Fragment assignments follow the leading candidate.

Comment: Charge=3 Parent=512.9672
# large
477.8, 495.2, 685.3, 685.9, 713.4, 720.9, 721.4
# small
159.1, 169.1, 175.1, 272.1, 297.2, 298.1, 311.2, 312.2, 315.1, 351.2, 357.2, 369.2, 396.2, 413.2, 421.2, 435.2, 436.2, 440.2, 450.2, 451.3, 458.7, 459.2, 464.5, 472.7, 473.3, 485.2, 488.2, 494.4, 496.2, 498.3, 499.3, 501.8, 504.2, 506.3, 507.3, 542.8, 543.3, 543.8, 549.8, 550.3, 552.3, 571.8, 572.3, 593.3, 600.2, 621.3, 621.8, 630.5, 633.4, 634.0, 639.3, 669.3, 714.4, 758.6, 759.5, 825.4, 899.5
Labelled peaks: [(175.1, "y1"), (272.1, "y2"), (435.2, "y3"), (506.3, "y4"), (593.3, "y5"), (297.2, "y5(2+)"), (630.5, "b3"), (758.6, "b5"), (472.7, "b6(2+)"), (633.4, "b9(2+)"), (488.2, "y4-H2O"), (501.8, "y9-H2O(2+)"), (499.3, "b2-H2O"), (159.1, "Imm-W")]
Leading candidate: [TMTpro]-VIIAGWSAYPR
Chance of being right: 60%
Alternative assignments: [TMTpro]-LIVAGWSAYPR (confidence 30%)
Different peptides fit this precursor.
Precursor neutral mass: 1535.880 Da

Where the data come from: The material is from Streptomyces formicae. Sample conditions: material: whole-cell biomass; medium: SFM agar; time: 5 days growth. Digestion enzyme: trypsin. The fragmentation method was CID, and the measurements were made on Orbitrap Eclipse. The fragment scans are low resolution (about ±0.5 m/z).